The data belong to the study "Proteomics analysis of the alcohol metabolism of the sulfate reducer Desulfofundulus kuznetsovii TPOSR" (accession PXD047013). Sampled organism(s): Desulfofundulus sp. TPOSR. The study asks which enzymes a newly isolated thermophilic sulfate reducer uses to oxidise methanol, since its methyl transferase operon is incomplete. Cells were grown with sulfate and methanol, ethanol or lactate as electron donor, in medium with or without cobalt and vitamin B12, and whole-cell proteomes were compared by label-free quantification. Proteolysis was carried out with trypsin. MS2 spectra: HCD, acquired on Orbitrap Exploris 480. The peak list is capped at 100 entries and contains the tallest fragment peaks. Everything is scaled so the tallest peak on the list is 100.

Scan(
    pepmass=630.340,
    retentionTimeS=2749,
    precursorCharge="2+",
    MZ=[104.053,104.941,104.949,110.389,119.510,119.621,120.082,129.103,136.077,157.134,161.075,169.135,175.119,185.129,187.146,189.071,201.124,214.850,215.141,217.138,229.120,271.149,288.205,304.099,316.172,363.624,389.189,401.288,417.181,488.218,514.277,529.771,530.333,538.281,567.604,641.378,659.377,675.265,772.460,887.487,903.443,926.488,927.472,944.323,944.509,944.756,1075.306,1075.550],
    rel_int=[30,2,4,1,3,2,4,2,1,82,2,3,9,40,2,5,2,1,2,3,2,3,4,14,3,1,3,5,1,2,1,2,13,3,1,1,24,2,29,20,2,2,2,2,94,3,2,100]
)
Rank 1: AIMGDLEELLR [99%]
Modifications: none | Formula: C54H94N14O18S | Monoisotopic mass: 1258.6591 Da | Intensity explained: 90% | Backbone bonds with an ion: 9 of 10 | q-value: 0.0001 | From protein: tRNA modification GTPase MnmE (mnmE, A0A1M6D2D5) | Residues whose order the peaks leave open: A1-I2
Interpreted peaks: 175.119 is y1 | 288.205 is y2 | 401.288 is y3 | 530.333 is y4 | 659.377 is y5 | 772.460 is y6 | 887.487 is y7 | 944.509 is y8 | 1075.550 is y9 | 538.281 is y9^2 | 185.129 is b2 | 316.172 is b3 | 488.218 is b5 | 529.771 is y9-NH3^2 | 157.134 is a2 | 161.075 is internal MG-CO | 189.071 is internal MG | 201.124 is internal DL-CO | 229.120 is internal DL | 304.099 is internal MGD | 417.181 is internal IMGD | 104.053 is Imm-M